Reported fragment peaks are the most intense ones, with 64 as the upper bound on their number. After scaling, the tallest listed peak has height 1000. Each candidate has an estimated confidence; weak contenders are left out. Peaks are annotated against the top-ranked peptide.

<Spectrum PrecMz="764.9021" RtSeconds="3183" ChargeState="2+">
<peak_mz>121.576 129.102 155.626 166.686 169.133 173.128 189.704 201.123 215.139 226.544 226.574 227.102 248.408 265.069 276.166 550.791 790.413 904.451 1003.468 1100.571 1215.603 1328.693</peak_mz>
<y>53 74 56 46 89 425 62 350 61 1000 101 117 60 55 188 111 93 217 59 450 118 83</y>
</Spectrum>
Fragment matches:
* 173.128 = a2
* 201.123 = b2
* 215.139 = int. LT
* 276.166 = y2
* 550.791 = y10²⁺
* 790.413 = y7
* 904.451 = y8
* 1100.571 = y10
* 1215.603 = y11
* 1328.693 = y12
Candidate: TVLDPVNGQLTDTR
Confidence: 0.90
Mods: none | Elemental formula: C64H109N19O24 | Theoretical neutral mass: 1527.7893 Da | Precursor error: +0.2 ppm | Intensity explained: 54%

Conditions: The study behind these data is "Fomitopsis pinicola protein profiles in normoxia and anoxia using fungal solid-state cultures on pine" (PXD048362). The sample analysed here came from Fomitopsis pinicola. The digestion used trypsin. For these measurements the instrument was Orbitrap Exploris 480.